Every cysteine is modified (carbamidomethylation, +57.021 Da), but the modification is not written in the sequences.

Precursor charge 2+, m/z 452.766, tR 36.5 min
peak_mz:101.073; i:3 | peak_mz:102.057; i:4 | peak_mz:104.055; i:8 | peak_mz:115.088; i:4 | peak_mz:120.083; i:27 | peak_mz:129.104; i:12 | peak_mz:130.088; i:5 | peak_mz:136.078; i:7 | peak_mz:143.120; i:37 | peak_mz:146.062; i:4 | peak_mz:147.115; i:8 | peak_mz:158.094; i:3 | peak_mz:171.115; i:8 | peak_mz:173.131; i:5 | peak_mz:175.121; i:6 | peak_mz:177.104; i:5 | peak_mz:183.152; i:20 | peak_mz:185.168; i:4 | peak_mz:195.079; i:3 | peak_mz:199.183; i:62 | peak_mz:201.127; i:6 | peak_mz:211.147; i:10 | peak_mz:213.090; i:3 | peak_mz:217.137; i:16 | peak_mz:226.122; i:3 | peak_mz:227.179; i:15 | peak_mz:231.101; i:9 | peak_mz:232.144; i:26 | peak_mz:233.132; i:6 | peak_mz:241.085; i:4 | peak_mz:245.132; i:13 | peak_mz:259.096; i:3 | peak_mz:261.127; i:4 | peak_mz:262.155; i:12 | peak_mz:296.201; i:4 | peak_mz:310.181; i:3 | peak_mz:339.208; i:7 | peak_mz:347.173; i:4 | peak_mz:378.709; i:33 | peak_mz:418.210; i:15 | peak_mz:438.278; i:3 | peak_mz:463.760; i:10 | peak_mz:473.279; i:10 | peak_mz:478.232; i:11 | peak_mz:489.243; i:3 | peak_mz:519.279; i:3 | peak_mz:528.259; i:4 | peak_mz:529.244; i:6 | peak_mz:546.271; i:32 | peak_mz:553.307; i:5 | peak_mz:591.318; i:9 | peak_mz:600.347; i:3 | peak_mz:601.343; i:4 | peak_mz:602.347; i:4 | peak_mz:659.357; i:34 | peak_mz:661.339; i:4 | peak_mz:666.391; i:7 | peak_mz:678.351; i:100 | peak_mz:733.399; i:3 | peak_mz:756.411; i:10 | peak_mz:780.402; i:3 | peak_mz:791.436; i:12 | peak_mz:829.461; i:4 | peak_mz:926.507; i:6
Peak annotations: imm E = 102.057, y1-NH3 = 158.094, y1 = 175.121, a2 = 199.183, b2 = 227.179, y2 = 262.155, b3-H2O = 296.201, y4 = 478.232, y5 = 591.318, y6 = 678.351, y7 = 791.436
Top candidate: IISLSESR (prob. 99%)
Mods: none
Elemental formula: C38H69N11O14
Theoretical neutral mass: 903.5025 Da
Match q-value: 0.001
Protein: AIPR family protein (MX635_10180, A0AAW8RAR8)
Species: Carnobacterium divergens
Measured neutral mass: 903.517 Da
Probable second peptide in the scan: AVEEPYLDKYK [z=3] - y1 = 147.115, b2 = 171.115, y2 = 310.181, y3 = 438.278, y4 = 553.307, y5 = 666.391, y6 = 829.461, y7 = 926.507

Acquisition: The protease used was trypsin. Instrument and fragmentation method: Q Exactive HF-X, HCD.